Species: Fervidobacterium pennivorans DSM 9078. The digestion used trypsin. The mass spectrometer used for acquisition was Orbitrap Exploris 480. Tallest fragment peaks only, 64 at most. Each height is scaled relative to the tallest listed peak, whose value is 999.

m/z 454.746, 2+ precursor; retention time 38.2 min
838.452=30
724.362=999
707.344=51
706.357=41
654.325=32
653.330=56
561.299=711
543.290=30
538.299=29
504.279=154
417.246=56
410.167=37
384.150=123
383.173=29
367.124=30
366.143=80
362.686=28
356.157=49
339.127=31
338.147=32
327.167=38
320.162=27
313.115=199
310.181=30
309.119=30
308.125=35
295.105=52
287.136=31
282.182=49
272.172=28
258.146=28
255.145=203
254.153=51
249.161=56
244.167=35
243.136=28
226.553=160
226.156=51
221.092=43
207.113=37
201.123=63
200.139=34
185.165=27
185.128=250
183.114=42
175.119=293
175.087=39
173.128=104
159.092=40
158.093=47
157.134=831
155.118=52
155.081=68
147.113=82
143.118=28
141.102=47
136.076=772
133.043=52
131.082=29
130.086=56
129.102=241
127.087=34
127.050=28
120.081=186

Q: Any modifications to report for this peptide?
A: None to report.

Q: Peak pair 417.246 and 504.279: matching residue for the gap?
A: Taking the difference yields 87.033, in agreement with serine (S), residue mass 87.032.

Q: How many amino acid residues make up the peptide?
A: Peptide length = 8 residues.

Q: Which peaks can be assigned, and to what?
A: 136.076 (imm. Y); 157.134 (a2+); 158.093 (y1-NH3+); 173.128 (int(SL-CO)); 175.119 (y1+); 183.114 (int(SL-H2O)); 185.128 (b2+); 201.123 (int(SL)); 221.092 (int(YG)); 243.136 (int(LE)); 258.146 (int(GSL)); 287.136 (y2-NH3+); 308.125 (int(YGS)); 362.686 (y6++); 417.246 (y3+); 504.279 (y4+); 543.290 (y5-H2O+); 561.299 (y5+); 706.357 (y6-H2O+); 724.362 (y6+)

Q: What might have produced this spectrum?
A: ALYGSLER, 99%

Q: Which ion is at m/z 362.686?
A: Ion: y6++. m/z: 362.686. Corresponds to the last 6 residues (YGSLER), charge 2+.

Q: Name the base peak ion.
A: Ion: y6+. m/z: 724.362. Corresponds to the last 6 residues (YGSLER), charge 1+.